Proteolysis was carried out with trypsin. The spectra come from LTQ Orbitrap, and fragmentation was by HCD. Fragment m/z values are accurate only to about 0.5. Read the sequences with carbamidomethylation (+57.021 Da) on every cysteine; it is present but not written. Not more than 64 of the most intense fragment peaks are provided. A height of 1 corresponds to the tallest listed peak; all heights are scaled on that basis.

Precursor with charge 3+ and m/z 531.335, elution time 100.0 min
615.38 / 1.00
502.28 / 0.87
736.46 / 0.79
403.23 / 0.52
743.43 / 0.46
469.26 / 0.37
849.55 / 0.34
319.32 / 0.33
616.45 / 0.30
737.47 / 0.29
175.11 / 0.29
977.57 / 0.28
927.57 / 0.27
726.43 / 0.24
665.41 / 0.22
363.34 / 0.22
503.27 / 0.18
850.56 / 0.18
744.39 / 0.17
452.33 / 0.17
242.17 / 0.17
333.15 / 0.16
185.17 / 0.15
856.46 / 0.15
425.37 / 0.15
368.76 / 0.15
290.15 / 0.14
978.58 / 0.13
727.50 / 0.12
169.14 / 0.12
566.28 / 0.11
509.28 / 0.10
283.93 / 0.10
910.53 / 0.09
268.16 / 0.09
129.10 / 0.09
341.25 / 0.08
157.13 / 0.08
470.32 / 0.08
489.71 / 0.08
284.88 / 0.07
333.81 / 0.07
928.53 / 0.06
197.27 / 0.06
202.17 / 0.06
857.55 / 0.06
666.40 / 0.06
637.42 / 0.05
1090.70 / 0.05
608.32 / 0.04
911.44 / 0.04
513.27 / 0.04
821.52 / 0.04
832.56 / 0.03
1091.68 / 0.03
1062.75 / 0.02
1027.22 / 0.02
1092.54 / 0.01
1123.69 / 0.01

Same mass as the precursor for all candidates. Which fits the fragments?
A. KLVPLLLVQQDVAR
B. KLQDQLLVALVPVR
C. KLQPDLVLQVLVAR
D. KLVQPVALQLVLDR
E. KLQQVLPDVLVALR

D, sequence KLVQPVALQLVLDR. The matched b and y ions number 6 for A, 6 for B, 3 for C, 24 for D and 3 for E.

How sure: 99%
Ions assigned:
y1-H2O 157.13
y1 175.11
y3++ 202.17
b2 242.17
b5++ 283.93
y2 290.15
b6++ 333.15
b3 341.25
b7++ 368.76
y3 403.23
b8++ 425.37
b4-NH3 452.33
b4 469.26
b4 13C 470.32
y4 502.28
y4 13C 503.27
b5 566.28
y5 615.38
y5 13C 616.45
a6 637.42
b6 665.41
b6 13C 666.40
y6-NH3 726.43
y6-NH3 13C 727.50
b7 736.46
b7 13C 737.47
y6 743.43
y6 13C 744.39
b8-NH3 832.56
b8 849.55
b8 13C 850.56
y7 856.46
y7 13C 857.55
y8-NH3 910.53
y8-NH3 13C 911.44
y8 927.57
y8 13C 928.53
b9 977.57
b9 13C 978.58
b10 1090.70
b10 13C 1091.68
y10 1123.69